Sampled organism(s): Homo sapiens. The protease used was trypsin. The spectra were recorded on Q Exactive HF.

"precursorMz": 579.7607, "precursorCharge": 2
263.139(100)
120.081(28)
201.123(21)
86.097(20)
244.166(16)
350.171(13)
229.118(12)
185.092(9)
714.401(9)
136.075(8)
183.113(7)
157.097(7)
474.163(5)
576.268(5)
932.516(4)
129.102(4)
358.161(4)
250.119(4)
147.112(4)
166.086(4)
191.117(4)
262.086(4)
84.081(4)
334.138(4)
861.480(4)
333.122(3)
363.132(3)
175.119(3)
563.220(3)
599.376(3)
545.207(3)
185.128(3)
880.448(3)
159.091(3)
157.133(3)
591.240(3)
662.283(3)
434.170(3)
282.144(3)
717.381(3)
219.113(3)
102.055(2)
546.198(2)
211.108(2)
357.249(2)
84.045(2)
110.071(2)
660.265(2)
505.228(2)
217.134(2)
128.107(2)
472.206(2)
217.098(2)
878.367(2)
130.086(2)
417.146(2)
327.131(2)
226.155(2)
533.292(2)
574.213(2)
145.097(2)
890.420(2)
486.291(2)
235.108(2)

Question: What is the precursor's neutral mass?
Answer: 1157.507 Da, found by subtracting 1.00728 from the m/z and multiplying the difference by 2.

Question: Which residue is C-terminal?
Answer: F, that is, phenylalanine.

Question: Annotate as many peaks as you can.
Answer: 166.09 -> y1 +F, 263.14 -> y2 +P, 350.17 -> y3 +S, 229.12 -> b2 +VE, 591.24 -> b5 +TNM[+15.9949], 662.28 -> b6 +A, 211.11 -> b2-H2O, 574.21 -> b5-NH3, 878.37 -> b8-H2O, 201.12 -> a2, 157.10 -> internal SP-CO, 185.09 -> internal SP, 191.12 -> internal AF-CO, 217.10 -> internal FS-H2O, 219.11 -> internal AF, 235.11 -> internal FS, 262.09 -> internal NM[+15.9949], 333.12 -> internal NM[+15.9949]A, 363.13 -> internal TNM[+15.9949], 434.17 -> internal TNM[+15.9949]A, 84.05 -> immonium E-H2O, 102.06 -> immonium E, 120.08 -> immonium F

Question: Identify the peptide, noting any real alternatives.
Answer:
* VETNM[+15.9949]AFSPF | 99%

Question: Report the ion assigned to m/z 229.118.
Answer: Peak m/z 229.118 -> b2: the first 2 residues (VE), charge 1+.

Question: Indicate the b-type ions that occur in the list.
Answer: b2, b5 and b6.